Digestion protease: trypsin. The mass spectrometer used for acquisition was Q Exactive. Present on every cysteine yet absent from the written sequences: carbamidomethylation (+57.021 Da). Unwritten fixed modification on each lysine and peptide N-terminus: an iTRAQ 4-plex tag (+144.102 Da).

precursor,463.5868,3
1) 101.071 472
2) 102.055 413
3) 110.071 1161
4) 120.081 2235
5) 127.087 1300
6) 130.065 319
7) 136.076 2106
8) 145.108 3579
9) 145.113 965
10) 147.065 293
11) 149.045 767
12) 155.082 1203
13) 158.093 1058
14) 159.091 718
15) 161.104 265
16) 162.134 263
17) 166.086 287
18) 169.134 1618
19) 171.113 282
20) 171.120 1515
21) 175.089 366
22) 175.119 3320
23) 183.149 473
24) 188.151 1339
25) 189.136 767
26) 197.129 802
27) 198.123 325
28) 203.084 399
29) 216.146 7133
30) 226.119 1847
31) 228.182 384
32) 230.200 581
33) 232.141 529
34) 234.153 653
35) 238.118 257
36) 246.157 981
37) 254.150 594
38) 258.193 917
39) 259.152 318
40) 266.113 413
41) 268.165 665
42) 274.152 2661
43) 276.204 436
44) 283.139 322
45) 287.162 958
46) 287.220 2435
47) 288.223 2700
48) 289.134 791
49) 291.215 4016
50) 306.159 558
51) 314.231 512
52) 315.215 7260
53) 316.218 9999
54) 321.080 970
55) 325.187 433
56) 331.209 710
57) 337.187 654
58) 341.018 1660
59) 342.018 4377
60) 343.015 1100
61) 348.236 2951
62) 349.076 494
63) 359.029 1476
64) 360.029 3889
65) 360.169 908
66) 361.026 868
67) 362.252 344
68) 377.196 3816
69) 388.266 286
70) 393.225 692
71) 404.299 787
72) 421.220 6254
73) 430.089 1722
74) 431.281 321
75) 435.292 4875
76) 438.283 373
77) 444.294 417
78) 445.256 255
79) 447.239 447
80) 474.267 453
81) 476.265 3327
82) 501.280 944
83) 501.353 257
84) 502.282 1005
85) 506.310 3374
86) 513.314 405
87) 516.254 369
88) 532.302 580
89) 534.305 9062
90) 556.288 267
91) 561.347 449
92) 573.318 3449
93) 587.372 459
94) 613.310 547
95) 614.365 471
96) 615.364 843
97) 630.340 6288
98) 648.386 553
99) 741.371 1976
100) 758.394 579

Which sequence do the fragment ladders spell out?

The precursor, m/z 463.5868 with charge state 3+, has neutral mass 1387.739 Da.

The y series is read from the C-terminus and starts from water plus a proton (19.018):
y1 175.119: +156.101 = R
y2 306.159: +131.040 = M
y3 377.196: +71.037 = A
y4 476.265: +99.069 = V
y5 573.318: +97.053 = P
y6 630.340: +57.022 = G
y7 758.394: +128.054 = Q
Beyond the last y ion, up to the whole peptide (MH+): 630.35 = a stretch that the mass alone does not identify

From the N-terminus, the b series, with one proton (1.007) as its origin:
b1 274.152: +273.145 = E with the terminal +144.10
b2 421.220: +147.068 = F
b3 534.305: +113.085 = L/I

The complement of y 758.394 lies 97.05 from b 534.305: P

Result: EFLPQGPVAMR, 1387.740 Da (calculated). The steps do not tell L from I, so the letters chosen there are not shown by the ladders.

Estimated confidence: almost certain, 99%
Ion assignments: 101.07 (immonium Q), 102.06 (immonium E), 120.08 (immonium F), 145.11 (cleaved tag), 158.09 (y_1-17), 175.12 (y_1), 246.16 (a_1), 254.15 (int(GPV)), 268.17 (int(PVA)), 274.15 (b_1), 283.14 (int(PQG)), 287.16 (y_5(2+)), 289.13 (y_2-17), 306.16 (y_2), 325.19 (int(GPVA)), 360.17 (y_3-17), 377.20 (y_3), 393.23 (a_2), 421.22 (b_2), 476.27 (y_4), 506.31 (a_3), 534.31 (b_3), 556.29 (y_5-17), 573.32 (y_5), 613.31 (y_6-17), 630.34 (y_6), 741.37 (y_7-17), 758.39 (y_7)